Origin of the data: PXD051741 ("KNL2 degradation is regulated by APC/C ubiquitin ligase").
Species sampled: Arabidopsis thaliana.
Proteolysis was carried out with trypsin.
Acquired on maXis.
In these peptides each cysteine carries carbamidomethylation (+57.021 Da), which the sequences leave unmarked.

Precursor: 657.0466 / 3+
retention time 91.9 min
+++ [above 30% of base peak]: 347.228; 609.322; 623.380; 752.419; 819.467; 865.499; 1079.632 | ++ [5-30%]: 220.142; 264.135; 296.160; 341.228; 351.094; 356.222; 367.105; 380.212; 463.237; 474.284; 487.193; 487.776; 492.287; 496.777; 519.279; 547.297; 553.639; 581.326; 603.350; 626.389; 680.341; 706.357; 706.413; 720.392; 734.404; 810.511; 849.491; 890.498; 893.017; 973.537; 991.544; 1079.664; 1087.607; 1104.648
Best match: SPPVVEPIATLLEYLLSK
Estimated probability: 0.99
Close rivals: n/a
Formula: C93H153N19O27
Calculated monoisotopic mass: 1968.1183 Da
Precursor error: -0.2 ppm
Explained intensity: 57%
Bond coverage: 9 of 17
Neutral mass: 1968.118 Da
Matched peaks:
865.499 → y7
609.322 → b6
752.419 → y6
819.467 → b8
1079.632 → y9
623.380 → y5
347.228 → y3
890.498 → b9
991.544 → b10
973.537 → b10-H2O
519.279 → LLEY internal
581.326 → a6
264.135 → b3-H2O
893.017 → y16(2+)
734.404 → y6-H2O